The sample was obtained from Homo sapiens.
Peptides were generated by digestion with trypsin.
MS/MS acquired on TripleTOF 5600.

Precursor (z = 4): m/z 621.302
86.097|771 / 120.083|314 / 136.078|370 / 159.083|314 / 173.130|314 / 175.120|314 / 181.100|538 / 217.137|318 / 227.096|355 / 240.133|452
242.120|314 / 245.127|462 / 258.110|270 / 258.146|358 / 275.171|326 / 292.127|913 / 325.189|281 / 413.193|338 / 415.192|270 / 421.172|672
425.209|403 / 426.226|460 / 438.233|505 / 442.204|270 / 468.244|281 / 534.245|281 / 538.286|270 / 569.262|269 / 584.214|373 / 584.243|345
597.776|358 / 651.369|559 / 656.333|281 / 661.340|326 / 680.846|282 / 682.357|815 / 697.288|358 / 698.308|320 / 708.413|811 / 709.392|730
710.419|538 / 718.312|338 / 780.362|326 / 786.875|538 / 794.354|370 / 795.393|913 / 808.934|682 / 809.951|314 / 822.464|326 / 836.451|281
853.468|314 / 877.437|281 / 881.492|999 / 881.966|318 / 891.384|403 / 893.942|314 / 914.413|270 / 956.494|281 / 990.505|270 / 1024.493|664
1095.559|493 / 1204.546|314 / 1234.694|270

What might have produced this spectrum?
YQEYIPVQTGAHADLNPFYQK 0.99

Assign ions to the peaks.
275.171 = y2, 438.233 = y3, 682.357 = y5, 1024.493 = y8, 1095.559 = y9, 680.846 = y12++, 795.393 = y14++, 292.127 = b2, 421.172 = b3, 584.243 = b4, 258.146 = y2-NH3, 786.875 = y14-NH3++, 325.189 = int PVQ, 86.097 = imm L/I, 120.083 = imm F, 136.078 = imm Y